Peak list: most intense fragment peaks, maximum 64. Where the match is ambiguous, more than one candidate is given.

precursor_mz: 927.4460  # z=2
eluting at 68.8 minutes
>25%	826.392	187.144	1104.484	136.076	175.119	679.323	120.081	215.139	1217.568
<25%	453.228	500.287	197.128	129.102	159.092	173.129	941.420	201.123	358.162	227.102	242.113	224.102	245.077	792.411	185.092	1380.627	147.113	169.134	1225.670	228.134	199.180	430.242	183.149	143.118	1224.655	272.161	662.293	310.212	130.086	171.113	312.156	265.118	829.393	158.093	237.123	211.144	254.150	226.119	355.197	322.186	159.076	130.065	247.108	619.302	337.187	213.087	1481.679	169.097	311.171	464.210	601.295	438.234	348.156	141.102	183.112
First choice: TLGTTYIYDFPEMFR
Conf.: 99%
Mods: none | Elemental formula: C87H124N18O25S | Calculated monoisotopic mass: 1852.8706 Da | Error: +3.7 ppm | Cleavages seen: 12 of 14 | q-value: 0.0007 | Specificity: one end was not made by the enzyme
Peak labels: Imm-F (120.081), Imm-Y (136.076), internal-LG-CO (143.118), y1-NH3 (158.093), internal-GT (159.076), internal-LG (171.113), y1 (175.119), a2 (187.144), b2-H2O (197.128), b2 (215.139), internal-PE (227.102), internal-TY-CO (237.123), internal-TY-H2O (247.108), b3-H2O (254.150), internal-TY (265.118), b3 (272.161), y2 (322.186), b4-H2O (355.197), y3 (453.228), y5-NH3 (662.293), y5 (679.323), y6 (826.392), y7 (941.420), y8 (1104.484), y9 (1217.568), y10 (1380.627), y11 (1481.679)

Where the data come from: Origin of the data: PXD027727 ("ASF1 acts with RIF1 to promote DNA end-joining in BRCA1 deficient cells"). This sample is of Homo sapiens origin. Conditions of this sample: strain: HEK293T; material: cells; genotype: overexpression of SFB-tagged ASF1B; treatment: bait: SFB-ASF1B; extract: tandem affinity purification. The peptides result from digestion with trypsin. Fragmentation: HCD; instrument: Q Exactive HF.